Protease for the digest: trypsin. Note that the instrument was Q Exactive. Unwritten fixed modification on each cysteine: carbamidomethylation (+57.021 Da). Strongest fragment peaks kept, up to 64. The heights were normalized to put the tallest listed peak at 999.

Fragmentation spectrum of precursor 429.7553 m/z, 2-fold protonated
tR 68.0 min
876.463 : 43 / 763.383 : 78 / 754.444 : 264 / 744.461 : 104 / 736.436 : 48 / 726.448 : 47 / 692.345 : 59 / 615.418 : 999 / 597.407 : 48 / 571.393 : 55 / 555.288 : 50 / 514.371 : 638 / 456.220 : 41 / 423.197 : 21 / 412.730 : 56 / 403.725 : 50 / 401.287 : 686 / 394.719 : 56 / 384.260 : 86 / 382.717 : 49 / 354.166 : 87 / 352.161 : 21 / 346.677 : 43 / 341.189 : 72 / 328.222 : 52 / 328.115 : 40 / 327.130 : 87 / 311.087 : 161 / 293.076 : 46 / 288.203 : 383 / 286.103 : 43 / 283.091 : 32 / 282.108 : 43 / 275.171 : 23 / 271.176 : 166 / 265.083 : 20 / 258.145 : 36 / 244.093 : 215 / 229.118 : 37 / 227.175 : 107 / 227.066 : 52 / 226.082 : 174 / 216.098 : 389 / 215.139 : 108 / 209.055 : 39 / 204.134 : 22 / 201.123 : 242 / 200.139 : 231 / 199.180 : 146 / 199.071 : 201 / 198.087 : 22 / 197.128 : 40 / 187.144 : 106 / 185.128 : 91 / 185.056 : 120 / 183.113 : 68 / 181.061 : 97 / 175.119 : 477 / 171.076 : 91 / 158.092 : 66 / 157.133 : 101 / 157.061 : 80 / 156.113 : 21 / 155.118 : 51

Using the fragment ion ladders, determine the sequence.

The precursor appears at m/z 429.7553 with charge 2+; its neutral mass is 857.496 Da.

y ladder, starting at 19.018 for water plus a proton, read from the C-terminus:
y1 175.119: +156.101 = R
y2 288.203: +113.084 = L/I
y3 401.287: +113.084 = L/I
y4 514.371: +113.084 = L/I
y5 615.418: +101.047 = T
y6 744.461: +129.043 = E
Taking the last y ion from MH+ leaves 114.04 = N

With a calculated mass of 857.497 Da, NETIILR is the matched peptide. The masses do not tell L from I, so that choice is not read from the ladders.

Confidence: firm
Marked peaks: y1 at 175.12 | y2 at 288.20 | y3 at 401.29 | y4 at 514.37 | y5 at 615.42 | y6 at 744.46 | b2 at 244.09 | y1-NH3 at 158.09 | y2-NH3 at 271.18 | y3-NH3 at 384.26 | y5-H2O at 597.41 | y6-H2O at 726.45 | b2-H2O at 226.08 | b2-NH3 at 227.07 | b3-H2O at 327.13 | b3-NH3 at 328.12 | a2 at 216.10 | int. TI-CO at 187.14 | int. TI-H2O at 197.13 | int. II-CO at 199.18 | int. TI at 215.14 | int. II at 227.18 | int. TII at 328.22
Looks chimeric with: NIAIIAHVDHGK (3+), giving y2 at 204.13 | y4 at 456.22 | y5 at 555.29 | y6 at 692.35 | y7 at 763.38 | y8 at 876.46